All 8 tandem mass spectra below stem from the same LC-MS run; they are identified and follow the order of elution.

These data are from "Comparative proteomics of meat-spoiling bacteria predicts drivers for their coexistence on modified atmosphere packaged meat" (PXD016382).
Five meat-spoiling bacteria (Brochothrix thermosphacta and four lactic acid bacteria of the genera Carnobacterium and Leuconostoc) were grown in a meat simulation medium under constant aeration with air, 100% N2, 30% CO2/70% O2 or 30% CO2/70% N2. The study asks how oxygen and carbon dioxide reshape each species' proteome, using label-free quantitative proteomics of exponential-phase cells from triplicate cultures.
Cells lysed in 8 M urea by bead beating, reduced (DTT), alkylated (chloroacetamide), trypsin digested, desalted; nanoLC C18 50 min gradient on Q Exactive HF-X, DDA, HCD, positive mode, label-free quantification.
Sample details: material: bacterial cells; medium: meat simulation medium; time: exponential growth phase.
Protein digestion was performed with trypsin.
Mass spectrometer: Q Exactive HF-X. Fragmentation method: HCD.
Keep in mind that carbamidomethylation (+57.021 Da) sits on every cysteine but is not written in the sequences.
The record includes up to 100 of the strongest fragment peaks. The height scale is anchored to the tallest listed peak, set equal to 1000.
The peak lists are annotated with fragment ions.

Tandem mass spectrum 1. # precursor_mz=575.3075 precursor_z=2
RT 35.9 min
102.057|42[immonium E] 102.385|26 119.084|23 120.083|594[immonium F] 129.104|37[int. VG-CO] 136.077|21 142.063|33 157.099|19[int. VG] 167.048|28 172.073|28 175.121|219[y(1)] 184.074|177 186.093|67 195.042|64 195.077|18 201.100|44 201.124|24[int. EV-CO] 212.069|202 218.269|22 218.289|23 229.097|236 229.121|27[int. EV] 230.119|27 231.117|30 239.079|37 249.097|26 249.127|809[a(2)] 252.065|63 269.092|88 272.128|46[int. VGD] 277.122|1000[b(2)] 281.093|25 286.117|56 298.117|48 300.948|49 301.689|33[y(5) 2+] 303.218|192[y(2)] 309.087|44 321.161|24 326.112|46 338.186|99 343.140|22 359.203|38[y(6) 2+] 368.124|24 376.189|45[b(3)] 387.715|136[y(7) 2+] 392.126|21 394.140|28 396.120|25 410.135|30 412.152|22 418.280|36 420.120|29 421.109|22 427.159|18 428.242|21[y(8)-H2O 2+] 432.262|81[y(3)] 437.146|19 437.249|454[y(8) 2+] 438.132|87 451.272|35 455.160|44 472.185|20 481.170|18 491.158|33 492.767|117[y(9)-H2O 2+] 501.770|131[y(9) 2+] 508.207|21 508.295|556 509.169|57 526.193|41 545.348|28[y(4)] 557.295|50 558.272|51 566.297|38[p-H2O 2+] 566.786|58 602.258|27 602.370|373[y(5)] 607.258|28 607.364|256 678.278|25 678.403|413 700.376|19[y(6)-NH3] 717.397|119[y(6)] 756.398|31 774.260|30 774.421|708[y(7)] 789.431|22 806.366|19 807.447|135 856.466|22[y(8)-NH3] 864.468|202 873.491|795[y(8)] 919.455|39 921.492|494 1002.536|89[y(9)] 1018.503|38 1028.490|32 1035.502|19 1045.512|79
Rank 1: FEVGDGIEKR
Estimated probability: 99%
Chemical formula: C50H80N14O17; Order taken from the database: none
Looks chimeric with: NNGGEAVGLYR [z=2] - b(2) 229.097, b(3) 286.117, y(2) 338.186, b(4) 343.140, y(3) 451.272, b(5) 472.185, y(4) 508.295, y(5) 607.364, y(6) 678.403, y(7) 807.447, y(8) 864.468, y(9) 921.492

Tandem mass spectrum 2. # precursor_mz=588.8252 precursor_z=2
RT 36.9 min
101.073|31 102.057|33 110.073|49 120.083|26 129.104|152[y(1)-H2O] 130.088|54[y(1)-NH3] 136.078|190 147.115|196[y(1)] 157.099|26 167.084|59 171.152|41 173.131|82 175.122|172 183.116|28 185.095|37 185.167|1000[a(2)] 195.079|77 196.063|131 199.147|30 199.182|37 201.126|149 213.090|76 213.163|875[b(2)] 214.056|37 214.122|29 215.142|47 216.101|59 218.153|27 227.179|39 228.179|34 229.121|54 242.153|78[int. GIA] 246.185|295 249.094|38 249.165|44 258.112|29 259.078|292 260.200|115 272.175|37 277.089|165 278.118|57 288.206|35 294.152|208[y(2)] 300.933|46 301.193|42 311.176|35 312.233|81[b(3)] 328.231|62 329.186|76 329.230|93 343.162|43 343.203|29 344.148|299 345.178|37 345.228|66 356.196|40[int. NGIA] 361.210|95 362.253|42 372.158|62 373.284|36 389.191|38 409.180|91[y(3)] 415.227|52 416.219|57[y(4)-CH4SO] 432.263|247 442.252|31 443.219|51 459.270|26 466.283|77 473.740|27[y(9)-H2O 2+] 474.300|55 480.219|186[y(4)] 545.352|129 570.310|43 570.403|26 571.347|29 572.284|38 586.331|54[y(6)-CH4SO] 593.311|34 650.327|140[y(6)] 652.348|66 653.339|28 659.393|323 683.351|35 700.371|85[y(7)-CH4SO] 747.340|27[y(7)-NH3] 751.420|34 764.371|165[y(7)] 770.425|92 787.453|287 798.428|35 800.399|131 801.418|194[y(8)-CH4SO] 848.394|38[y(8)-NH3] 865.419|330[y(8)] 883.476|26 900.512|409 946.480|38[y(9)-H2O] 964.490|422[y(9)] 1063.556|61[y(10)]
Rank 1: IVVTNGIADM[+15.9949]K
Estimated probability: 99%
Chemical formula: C50H89N13O17S; Order taken from the database: G6-I7
Looks chimeric with: EM[+15.9949]IQNISAVR [z=2] - y(1) 175.122, b(2) 277.089, y(3) 345.228, y(4) 432.263, y(6) 659.393, y(7) 787.453

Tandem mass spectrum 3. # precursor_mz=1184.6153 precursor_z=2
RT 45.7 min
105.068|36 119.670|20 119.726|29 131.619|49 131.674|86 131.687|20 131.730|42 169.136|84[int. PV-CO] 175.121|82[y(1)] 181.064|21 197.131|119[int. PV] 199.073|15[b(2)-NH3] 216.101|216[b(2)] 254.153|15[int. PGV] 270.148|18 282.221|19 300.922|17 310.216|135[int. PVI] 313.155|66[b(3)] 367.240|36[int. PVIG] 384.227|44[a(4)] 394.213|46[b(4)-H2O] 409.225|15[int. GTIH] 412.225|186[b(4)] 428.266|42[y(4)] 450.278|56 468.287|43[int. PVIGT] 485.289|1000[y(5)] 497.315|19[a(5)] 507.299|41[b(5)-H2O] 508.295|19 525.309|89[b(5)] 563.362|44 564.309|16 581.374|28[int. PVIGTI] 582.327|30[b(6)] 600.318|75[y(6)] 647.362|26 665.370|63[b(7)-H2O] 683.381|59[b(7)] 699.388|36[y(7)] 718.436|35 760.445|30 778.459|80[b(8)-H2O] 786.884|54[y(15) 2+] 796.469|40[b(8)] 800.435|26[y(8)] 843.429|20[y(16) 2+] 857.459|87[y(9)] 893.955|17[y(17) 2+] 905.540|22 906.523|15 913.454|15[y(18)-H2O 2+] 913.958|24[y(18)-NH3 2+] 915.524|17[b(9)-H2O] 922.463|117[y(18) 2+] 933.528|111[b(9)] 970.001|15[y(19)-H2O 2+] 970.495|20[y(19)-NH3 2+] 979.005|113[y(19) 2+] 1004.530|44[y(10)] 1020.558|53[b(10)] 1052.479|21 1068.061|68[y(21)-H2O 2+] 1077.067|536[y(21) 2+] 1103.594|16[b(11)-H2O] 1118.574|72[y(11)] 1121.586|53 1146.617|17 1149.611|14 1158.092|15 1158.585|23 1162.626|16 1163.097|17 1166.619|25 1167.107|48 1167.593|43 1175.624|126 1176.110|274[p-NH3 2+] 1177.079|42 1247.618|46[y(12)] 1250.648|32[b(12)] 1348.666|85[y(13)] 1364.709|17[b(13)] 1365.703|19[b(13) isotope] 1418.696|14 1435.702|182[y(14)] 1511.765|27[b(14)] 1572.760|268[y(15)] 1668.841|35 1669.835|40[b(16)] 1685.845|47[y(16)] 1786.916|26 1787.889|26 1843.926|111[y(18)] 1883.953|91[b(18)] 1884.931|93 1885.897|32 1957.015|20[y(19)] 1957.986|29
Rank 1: SQPVIGTIHSTENFGTVDGPGVR
Estimated probability: 99%
Chemical formula: C102H162N30O35; Order taken from the database: S1-Q2, P20-V22

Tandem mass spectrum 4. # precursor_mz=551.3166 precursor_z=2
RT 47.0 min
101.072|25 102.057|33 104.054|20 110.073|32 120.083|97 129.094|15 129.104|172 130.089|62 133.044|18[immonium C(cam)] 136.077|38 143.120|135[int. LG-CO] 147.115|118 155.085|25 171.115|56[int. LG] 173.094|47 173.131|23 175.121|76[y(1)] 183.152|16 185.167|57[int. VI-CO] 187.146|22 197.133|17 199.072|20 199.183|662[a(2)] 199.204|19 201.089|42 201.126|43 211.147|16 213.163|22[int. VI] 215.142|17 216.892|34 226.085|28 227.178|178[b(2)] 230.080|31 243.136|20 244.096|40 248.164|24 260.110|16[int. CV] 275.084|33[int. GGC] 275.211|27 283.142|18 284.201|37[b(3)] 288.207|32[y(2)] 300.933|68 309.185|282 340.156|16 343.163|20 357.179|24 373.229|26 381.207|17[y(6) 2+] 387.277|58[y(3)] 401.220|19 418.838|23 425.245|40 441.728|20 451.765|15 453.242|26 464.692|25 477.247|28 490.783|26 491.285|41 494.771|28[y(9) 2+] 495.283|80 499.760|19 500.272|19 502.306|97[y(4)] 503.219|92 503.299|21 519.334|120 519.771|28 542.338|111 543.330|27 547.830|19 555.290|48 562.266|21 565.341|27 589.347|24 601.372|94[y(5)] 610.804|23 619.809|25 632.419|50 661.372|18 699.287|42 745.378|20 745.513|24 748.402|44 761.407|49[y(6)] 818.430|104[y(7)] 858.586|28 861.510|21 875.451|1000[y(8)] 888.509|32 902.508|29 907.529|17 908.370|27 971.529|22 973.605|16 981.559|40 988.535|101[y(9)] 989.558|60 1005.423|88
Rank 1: LLGGCVDVIR
Estimated probability: 99%
Chemical formula: C47H84N14O14S; Order taken from the database: none

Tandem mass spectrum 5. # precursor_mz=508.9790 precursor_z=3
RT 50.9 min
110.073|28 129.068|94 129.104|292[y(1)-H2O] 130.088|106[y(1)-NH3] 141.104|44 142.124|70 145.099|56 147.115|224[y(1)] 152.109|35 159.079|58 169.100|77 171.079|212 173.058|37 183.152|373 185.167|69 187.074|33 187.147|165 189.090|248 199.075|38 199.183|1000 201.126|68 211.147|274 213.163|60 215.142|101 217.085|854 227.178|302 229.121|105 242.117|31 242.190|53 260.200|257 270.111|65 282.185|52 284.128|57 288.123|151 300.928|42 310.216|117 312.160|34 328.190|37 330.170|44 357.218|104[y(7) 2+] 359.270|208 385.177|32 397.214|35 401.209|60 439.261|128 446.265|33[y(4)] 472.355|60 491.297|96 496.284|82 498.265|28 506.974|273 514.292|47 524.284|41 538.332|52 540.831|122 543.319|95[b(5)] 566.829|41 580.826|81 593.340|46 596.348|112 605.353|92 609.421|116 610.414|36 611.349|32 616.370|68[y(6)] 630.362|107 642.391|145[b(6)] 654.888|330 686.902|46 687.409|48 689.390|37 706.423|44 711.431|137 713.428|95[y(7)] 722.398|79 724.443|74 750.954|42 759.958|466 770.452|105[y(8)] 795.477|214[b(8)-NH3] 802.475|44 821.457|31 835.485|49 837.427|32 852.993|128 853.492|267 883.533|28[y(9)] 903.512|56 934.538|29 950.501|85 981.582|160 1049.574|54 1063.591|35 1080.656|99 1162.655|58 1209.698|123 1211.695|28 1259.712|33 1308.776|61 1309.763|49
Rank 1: KSDVIVIGPGLGLEK
Estimated probability: 85%
Chemical formula: C69H121N17O21; Order taken from the database: K1-I5, G10-L11, G12-E14
Looks chimeric with: ILTDAPIVEVKEDHIVLK [z=4] - b(2) 227.178, y(2) 260.200, y(3) 359.270, y(4) 472.355, b(5) 514.292, b(6) 611.349, y(6) 724.443, y(7) 853.492, y(8) 981.582, y(9) 1080.656, y(10) 1209.698

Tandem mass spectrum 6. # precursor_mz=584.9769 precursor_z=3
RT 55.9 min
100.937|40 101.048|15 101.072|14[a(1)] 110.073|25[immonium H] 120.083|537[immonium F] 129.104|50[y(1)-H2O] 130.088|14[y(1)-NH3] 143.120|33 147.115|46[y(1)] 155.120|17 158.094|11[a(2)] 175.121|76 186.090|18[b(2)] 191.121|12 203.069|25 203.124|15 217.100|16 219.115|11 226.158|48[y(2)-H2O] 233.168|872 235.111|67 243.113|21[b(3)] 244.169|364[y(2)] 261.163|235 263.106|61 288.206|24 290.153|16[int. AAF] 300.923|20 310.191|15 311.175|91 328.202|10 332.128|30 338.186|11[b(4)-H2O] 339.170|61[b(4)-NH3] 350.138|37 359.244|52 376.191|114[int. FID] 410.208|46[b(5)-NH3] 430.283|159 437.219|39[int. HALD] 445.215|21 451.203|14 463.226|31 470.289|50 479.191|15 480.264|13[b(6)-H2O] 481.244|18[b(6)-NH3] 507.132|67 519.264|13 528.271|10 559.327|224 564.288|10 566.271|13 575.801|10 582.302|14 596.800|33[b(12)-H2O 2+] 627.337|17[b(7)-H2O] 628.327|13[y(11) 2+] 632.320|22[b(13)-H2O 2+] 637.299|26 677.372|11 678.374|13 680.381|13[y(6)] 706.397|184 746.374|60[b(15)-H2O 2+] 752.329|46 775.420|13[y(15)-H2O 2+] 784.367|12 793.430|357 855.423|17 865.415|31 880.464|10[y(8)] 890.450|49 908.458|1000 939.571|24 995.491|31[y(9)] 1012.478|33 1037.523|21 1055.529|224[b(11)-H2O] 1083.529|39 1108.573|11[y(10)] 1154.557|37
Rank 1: QGGIAAFIDAEHALDPK
Estimated probability: 99%
Chemical formula: C78H121N21O25; Order taken from the database: Q1-G2, I4-A6, A10-E11, H12-D15

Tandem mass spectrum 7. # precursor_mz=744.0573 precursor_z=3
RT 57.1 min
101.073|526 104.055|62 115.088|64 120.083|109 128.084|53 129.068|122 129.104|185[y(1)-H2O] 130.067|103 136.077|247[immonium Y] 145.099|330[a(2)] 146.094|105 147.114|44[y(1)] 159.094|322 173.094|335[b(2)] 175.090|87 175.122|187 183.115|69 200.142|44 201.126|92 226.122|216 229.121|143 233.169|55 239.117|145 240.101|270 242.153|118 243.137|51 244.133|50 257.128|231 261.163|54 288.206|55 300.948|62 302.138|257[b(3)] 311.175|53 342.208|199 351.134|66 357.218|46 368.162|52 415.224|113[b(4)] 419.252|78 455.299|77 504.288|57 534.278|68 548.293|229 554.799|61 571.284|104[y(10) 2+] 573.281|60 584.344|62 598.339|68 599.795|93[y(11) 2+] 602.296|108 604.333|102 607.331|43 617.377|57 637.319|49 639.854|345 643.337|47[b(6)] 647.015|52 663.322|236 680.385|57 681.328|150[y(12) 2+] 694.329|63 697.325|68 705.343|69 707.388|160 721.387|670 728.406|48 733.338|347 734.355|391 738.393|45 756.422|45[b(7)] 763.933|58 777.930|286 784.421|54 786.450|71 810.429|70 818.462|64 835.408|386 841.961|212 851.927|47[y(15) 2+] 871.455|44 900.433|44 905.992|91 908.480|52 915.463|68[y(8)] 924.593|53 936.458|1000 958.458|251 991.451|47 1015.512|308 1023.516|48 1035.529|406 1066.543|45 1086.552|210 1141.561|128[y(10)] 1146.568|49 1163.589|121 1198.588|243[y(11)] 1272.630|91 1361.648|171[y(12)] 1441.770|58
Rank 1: TAELIDLIYGPESNTESHLK
Estimated probability: 99%
Chemical formula: C98H156N24O35; Order taken from the database: T1-A2, P11-E12, S13-L19

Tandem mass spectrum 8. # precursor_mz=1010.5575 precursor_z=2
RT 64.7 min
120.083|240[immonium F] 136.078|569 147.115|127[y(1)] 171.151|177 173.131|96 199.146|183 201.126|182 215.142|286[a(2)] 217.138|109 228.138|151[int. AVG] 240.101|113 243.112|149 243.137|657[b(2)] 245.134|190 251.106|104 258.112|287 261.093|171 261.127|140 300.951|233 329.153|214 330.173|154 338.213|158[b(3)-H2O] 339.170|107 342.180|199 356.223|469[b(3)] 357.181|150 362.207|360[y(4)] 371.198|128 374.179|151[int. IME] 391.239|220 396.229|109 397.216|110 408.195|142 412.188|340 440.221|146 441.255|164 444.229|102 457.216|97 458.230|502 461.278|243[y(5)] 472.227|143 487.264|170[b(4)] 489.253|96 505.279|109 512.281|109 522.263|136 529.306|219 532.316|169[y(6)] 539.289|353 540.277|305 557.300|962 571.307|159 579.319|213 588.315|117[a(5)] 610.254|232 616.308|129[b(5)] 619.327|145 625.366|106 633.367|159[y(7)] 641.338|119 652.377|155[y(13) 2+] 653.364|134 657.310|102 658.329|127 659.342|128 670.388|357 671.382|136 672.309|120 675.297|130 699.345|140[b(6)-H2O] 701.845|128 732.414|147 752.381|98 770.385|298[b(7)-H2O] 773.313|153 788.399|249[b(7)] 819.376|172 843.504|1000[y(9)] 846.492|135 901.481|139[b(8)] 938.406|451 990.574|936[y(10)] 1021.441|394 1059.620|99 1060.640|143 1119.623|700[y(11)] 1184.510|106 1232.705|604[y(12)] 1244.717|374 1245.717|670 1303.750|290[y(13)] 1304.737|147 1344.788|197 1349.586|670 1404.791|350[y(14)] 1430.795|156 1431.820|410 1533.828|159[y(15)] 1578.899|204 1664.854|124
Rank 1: EIIMETALEFPLTAVGASK
Estimated probability: 90%
Chemical formula: C91H150N20O29S; Order taken from the database: E1-I2, P11-L12, G16-S18